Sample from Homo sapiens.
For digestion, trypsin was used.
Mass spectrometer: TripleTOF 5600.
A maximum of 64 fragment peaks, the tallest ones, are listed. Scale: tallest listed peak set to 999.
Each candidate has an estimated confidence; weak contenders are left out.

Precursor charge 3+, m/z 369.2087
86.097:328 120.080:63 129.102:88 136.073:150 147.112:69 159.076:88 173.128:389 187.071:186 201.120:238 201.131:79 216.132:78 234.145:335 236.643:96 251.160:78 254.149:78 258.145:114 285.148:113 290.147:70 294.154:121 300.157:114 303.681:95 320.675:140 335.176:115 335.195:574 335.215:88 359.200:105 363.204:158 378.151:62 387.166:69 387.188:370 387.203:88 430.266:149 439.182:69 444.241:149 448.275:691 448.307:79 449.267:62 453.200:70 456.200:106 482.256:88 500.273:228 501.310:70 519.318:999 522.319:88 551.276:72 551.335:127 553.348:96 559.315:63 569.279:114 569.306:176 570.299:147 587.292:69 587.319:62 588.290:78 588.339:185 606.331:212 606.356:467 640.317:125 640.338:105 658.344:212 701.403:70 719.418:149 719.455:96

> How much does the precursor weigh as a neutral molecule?
1104.604 Da, i.e. (m/z − 1.00728) × 3.

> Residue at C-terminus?
Lysine [K].

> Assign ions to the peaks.
519.318 is y5 | 448.275 is y4 | 335.195 is y3 | 606.356 is y6 | 173.128 is a2 | 387.188 is b4 | 234.145 is y2 | 86.097 is Imm-L/I | 201.120 is b2 | 500.273 is b5 | 658.344 is b7 | 187.071 is int GE | 588.339 is y6-H2O | 363.204 is parent-H2O(3+) | 430.266 is y4-H2O | 444.241 is y9-H2O(2+) | 719.418 is y7 | 258.145 is b3 | 300.157 is int LGE | 640.338 is b7-H2O | 303.681 is y6(2+) | 129.102 is y1-H2O | 159.076 is int SA | 482.256 is b5-H2O | 216.132 is y2-H2O | 251.160 is y5-H2O(2+) | 501.310 is y5-H2O | 147.112 is y1 | 587.292 is b6

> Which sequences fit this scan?
SLGEISALTSK (prob. 99%)

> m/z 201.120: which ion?
The peak at m/z 201.120 is the ion b2, which here means the first 2 residues (SL), charge 1+.